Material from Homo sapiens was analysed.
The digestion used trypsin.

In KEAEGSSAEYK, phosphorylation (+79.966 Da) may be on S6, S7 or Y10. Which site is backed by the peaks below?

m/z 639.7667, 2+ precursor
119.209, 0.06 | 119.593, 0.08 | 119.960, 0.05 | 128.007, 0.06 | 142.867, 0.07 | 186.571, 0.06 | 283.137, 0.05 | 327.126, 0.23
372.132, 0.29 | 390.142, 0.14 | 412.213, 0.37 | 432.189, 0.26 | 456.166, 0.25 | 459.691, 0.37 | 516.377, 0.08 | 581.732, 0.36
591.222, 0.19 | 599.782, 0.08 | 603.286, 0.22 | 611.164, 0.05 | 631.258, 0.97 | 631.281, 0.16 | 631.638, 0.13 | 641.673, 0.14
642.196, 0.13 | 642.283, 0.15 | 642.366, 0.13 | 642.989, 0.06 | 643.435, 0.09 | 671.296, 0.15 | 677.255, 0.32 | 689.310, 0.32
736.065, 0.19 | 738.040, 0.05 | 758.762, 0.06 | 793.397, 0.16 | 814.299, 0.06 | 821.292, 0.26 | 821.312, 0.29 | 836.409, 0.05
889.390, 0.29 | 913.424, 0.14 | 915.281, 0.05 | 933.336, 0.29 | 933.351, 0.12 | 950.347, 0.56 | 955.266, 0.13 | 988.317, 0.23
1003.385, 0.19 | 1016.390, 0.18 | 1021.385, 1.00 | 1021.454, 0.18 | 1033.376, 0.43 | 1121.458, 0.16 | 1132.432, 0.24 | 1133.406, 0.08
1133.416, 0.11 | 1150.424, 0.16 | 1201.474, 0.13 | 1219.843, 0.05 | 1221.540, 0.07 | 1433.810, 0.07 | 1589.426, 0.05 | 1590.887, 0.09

Answer: Y10 (KEAEGSSAEY[+79.9663]K). The evidence from y2 at 390.142, b7 at 689.310 and b9 at 889.390 fits Y10 and not S7. Y10 accounts for y5 at 677.255, b7 at 689.310 and b9 at 889.390, which S6 cannot do.

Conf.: confident, 99%
Labelled peaks: 1021.39 is y9; 631.26 is prec-NH3^2; 950.35 is y8; 677.26 is y5; 689.31 is b7; 889.39 is b9; 372.13 is y2-H2O; 821.31 is y7; 1132.43 is b10; 1003.39 is y9-H2O; 1150.42 is y10; 671.30 is b7-H2O; 390.14 is y2; 1133.41 is y10-NH3